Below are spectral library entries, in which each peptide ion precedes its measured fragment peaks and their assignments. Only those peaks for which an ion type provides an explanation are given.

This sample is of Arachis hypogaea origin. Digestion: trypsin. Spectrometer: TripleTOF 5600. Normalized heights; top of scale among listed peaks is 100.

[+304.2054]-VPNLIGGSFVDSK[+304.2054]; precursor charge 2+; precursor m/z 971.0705
376.284 = 10 = a1
404.280 = 77 = b1
451.316 = 3 = y1
538.352 = 13 = y2
653.382 = 3 = y3
752.440 = 2 = y4
841.554 = 3 = b5
1100.591 = 6 = y8
1213.695 = 3 = y9
1537.859 = 5 = y12
1941.140 = 100 = p
ID confidence: 99%

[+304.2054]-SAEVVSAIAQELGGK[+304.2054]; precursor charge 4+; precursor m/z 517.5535
200.102 = 12 = int. AQ
258.109 = 7 = int. QE
343.201 = 5 = int. SAIA
392.242 = 12 = b1
445.272 = 9 = b2-H2O
451.316 = 17 = y1
463.283 = 13 = b2
508.330 = 15 = y2
564.333 = 6 = a3
565.363 = 67 = y3
592.328 = 100 = b3
678.445 = 9 = y4
691.396 = 46 = b4
790.461 = 10 = b5
859.481 = 7 = b6-H2O
930.522 = 6 = b7-H2O
ID confidence: 99%

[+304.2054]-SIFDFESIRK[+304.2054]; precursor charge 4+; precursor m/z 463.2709
305.213 = 19 = intact tag
392.240 = 100 = b1
451.320 = 23 = y1
477.341 = 10 = a2
505.327 = 29 = b2
673.370 = 15 = y8^2
807.520 = 13 = y4
936.573 = 16 = y5
1083.644 = 35 = y6
1198.685 = 63 = y7
ID confidence: 99%

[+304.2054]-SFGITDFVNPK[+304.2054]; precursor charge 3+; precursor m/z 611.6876
392.245 = 30 = b1
451.323 = 58 = y1
539.317 = 41 = b2
548.367 = 63 = y2
596.338 = 100 = b3
709.423 = 19 = b4
ID confidence: 99%